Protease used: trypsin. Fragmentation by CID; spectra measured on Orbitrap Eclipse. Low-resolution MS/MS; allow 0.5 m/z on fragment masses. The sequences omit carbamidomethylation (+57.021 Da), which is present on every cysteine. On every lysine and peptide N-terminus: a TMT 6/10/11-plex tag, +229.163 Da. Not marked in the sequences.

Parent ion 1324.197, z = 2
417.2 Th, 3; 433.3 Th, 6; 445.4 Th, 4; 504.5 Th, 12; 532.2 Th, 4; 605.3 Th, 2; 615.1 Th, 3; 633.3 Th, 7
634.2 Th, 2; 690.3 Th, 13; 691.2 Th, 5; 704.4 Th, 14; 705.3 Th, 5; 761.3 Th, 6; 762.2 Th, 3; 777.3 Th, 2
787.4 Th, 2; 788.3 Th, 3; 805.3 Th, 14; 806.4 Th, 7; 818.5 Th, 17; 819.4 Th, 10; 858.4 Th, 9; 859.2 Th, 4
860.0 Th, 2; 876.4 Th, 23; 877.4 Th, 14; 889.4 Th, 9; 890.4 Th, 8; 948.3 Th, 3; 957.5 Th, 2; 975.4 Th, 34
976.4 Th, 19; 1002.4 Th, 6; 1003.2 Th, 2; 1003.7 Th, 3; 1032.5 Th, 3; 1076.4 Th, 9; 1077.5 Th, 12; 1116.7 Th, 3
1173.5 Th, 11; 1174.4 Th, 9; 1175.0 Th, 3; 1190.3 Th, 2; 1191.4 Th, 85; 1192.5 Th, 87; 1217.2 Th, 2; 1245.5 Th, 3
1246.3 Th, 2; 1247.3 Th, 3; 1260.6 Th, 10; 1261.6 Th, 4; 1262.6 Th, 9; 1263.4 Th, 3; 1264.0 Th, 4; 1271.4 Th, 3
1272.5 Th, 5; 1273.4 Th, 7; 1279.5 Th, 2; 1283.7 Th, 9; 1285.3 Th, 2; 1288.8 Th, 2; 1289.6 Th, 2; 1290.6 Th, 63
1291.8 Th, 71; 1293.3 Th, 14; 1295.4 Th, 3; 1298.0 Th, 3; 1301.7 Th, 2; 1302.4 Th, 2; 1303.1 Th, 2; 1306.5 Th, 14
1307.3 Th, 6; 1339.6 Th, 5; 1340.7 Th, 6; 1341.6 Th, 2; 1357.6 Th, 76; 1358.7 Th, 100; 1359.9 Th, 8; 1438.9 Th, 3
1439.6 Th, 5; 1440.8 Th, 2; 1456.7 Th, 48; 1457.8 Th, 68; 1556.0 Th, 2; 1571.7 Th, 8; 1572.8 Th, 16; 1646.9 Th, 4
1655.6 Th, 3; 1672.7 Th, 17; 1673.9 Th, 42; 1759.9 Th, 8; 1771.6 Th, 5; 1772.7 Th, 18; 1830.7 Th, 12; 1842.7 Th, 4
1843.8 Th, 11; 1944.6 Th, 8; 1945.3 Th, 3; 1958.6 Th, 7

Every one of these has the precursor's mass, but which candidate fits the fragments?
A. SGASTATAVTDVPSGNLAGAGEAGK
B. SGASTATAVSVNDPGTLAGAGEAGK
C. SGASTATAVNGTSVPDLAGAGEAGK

The answer is SGASTATAVTDVPSGNLAGAGEAGK, option A. b and y ions matched to peaks: 26 for A, 17 for B and 18 for C.

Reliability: confident, 99%
Interpreted peaks: 417.2 a3; 433.3 y2; 532.2 b4; 605.3 a5; 690.3 y5; 691.2 y5 13C; 704.4 b6; 705.3 b6 13C; 761.3 y6; 762.2 y6 13C; 787.4 b7-H2O; 788.3 b7-NH3; 805.3 b7; 806.4 b7 13C; 818.5 y7; 819.4 y7 13C; 858.4 b8-H2O; 859.2 b8-H2O 13C; 876.4 b8; 877.4 b8 13C; 889.4 y8; 957.5 b9-H2O; 975.4 b9; 976.4 b9 13C; 1002.4 y9; 1076.4 b10; 1173.5 b11-H2O or y11; 1191.4 b11; 1260.6 y12; 1261.6 y12 13C; 1262.6 a12; 1272.5 b12-H2O; 1290.6 b12; 1339.6 y13-H2O; 1340.7 y13-NH3; 1341.6 y13-NH3 13C; 1357.6 y13; 1439.6 y14-NH3; 1440.8 y14-NH3 13C; 1456.7 y14; 1571.7 y15; 1672.7 y16